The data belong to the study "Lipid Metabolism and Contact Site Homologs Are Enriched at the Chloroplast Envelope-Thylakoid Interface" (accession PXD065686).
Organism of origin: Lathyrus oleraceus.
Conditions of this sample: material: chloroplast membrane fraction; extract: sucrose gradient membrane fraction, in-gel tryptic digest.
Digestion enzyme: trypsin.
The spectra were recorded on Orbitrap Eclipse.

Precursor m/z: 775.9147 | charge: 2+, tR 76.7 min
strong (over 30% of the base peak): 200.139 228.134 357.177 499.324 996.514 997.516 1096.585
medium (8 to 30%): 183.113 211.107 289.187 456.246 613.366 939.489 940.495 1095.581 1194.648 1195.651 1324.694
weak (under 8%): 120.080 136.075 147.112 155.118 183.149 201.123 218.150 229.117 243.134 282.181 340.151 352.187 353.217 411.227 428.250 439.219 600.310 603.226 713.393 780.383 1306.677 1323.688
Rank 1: NIEVVGYYNPIAAK - 99%
Mods: none
Calculated monoisotopic mass: 1549.8140 Da
Mass error: +0.5 ppm
Intensity explained: 65%
Bonds covered: 10 of 13
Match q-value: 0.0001
Protein match: 30S ribosomal protein S16 (KIW84_063575, A0A9D4WA72)
Species: Pisum sativum
Measured neutral mass: 1549.815 Da
Order not fixed by the main ion series: N1-I2, P10-I11
Peak identities: imm Y = 136.08, y(1) = 147.11, a(2) = 200.14, y(2)-NH3 = 201.12, b(2)-NH3 = 211.11, y(2) = 218.15, b(2) = 228.13, internal EV = 229.12, internal IE = 243.13, internal PIA = 282.18, y(3) = 289.19, b(3)-NH3 = 340.15, internal PIAA = 353.22, b(3) = 357.18, a(4) = 428.25, b(4)-NH3 = 439.22, b(4) = 456.25, y(5) = 499.32, y(6) = 613.37, y(8) = 939.49, y(9) = 996.51, y(10) = 1095.58, y(11) = 1194.65, y(12)-NH3 = 1306.68, y(12) = 1323.69